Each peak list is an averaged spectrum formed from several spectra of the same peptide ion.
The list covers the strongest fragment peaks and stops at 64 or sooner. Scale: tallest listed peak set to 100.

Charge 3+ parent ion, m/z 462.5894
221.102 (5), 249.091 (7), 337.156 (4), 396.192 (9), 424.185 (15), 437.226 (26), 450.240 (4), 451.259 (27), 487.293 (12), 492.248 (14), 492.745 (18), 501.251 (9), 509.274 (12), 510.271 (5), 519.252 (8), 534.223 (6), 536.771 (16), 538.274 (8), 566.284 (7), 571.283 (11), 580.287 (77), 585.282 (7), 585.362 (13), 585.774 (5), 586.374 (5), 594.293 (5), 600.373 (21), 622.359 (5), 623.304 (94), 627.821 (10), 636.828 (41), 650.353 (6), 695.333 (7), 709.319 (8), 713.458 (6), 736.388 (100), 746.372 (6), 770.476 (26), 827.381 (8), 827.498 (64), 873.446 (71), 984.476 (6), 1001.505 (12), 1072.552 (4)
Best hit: ILSAQHLGDLYR
Posterior probability: 0.99
Mods: none; Calculated monoisotopic mass: 1384.7463 Da; Intensity explained: 69%; Order not shown by the fragments: L10-R12
Peak annotations: y6 (736.388) | y5 (623.304) | y10++ (580.287) | y7 (873.446) | y11++ (636.828) | y3 (451.259) | y7++ (437.226) | y8-NH3++ (492.745) | y9++ (536.771) | int SAQH (424.185) | y8-H2O++ (492.248) | y8 (1001.505) | y10-H2O++ (571.283) | y11-H2O++ (627.821) | y8++ (501.251) | y4 (566.284) | b6 (650.353) | y8-NH3 (984.476) | a6 (622.359) | int AQHL (450.240) | int AQH (337.156)

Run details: Organism(s): Zea mays. Tandem mass spectra were obtained by CID.